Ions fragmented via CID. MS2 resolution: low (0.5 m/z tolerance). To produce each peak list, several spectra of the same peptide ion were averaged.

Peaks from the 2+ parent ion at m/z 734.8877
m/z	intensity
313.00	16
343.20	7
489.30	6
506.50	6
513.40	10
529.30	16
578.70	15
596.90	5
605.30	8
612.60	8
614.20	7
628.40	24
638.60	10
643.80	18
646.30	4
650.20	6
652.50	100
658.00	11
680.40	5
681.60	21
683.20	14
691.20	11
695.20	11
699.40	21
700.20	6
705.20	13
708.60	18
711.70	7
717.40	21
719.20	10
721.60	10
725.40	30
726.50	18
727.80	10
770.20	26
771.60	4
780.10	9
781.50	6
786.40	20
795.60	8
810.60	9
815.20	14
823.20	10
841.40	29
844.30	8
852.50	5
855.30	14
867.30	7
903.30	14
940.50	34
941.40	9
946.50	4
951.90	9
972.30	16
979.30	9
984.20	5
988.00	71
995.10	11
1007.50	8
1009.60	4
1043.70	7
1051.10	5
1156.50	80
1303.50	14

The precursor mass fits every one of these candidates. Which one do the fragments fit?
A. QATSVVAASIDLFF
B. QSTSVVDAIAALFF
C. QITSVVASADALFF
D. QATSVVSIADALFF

C, i.e. QITSVVASADALFF. Count of matched b and y ions: 5 for A, 8 for B, 15 for C and 8 for D.

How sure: 95%
Annotation:
ion	m/z
y2+	313.00
b3+	343.20
b5+	529.30
b6+	628.40
y6+	683.20
b7+	699.40
p-H2O++	725.40
y7+	770.20
b8+	786.40
y8+	841.40
y9+	940.50
y9+ isotope	941.40
b10+	972.30
b11+	1043.70
b12+	1156.50
b13+	1303.50